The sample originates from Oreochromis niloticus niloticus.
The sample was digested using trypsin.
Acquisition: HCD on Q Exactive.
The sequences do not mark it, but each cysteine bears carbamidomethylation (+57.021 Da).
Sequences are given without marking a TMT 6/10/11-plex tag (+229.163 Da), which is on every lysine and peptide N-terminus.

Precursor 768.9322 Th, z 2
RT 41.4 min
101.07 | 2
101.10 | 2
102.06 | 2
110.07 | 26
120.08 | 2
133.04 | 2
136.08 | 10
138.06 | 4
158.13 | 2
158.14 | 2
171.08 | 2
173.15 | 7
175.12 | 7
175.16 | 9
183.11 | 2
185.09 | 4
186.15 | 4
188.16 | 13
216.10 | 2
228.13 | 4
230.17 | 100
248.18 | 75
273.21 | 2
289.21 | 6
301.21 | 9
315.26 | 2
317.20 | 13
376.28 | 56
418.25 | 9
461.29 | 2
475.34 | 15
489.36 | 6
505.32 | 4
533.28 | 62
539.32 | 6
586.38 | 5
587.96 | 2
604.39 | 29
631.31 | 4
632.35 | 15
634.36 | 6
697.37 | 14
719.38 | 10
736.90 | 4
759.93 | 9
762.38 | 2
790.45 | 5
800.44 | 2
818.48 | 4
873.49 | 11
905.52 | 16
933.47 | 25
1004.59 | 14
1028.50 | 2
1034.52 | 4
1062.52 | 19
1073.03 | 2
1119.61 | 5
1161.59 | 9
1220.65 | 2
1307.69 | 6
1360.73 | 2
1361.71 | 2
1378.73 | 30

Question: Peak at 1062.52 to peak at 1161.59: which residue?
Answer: It works out to 99.07, which fits valine (V) (residue mass 99.07).

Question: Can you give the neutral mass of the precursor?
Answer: (m/z − 1.00728) × 2 = 1535.850 Da.

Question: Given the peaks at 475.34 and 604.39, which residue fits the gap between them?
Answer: With a residue mass of 129.04, glutamate (E) matches the gap of 129.05.

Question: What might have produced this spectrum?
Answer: STDVSVDEVK, 99%

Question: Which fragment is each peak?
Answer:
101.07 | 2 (?)
101.10 | 2 (?)
102.06 | 2 (E immonium)
110.07 | 26 (?)
120.08 | 2 (?)
133.04 | 2 (?)
136.08 | 10 (?)
138.06 | 4 (?)
158.13 | 2 (?)
158.14 | 2 (?)
171.08 | 2 (?)
173.15 | 7 (?)
175.12 | 7 (?)
175.16 | 9 (?)
183.11 | 2 (?)
185.09 | 4 (?)
186.15 | 4 (?)
188.16 | 13 (?)
216.10 | 2 (?)
228.13 | 4 (?)
230.17 | 100 (cleaved tag)
248.18 | 75 (?)
273.21 | 2 (?)
289.21 | 6 (a1)
301.21 | 9 (?)
315.26 | 2 (?)
317.20 | 13 (b1)
376.28 | 56 (y1)
418.25 | 9 (b2)
461.29 | 2 (?)
475.34 | 15 (y2)
489.36 | 6 (?)
505.32 | 4 (?)
533.28 | 62 (b3)
539.32 | 6 (?)
586.38 | 5 (y3-H2O)
587.96 | 2 (?)
604.39 | 29 (y3)
631.31 | 4 (?)
632.35 | 15 (b4)
634.36 | 6 (?)
697.37 | 14 (?)
719.38 | 10 (b5)
736.90 | 4 (?)
759.93 | 9 (prec-H2O^2)
762.38 | 2 (?)
790.45 | 5 (?)
800.44 | 2 (b6-H2O)
818.48 | 4 (y5)
873.49 | 11 (?)
905.52 | 16 (y6)
933.47 | 25 (b7)
1004.59 | 14 (y7)
1028.50 | 2 (?)
1034.52 | 4 (a8)
1062.52 | 19 (b8)
1073.03 | 2 (?)
1119.61 | 5 (y8)
1161.59 | 9 (b9)
1220.65 | 2 (y9)
1307.69 | 6 (?)
1360.73 | 2 (?)
1361.71 | 2 (?)
1378.73 | 30 (?)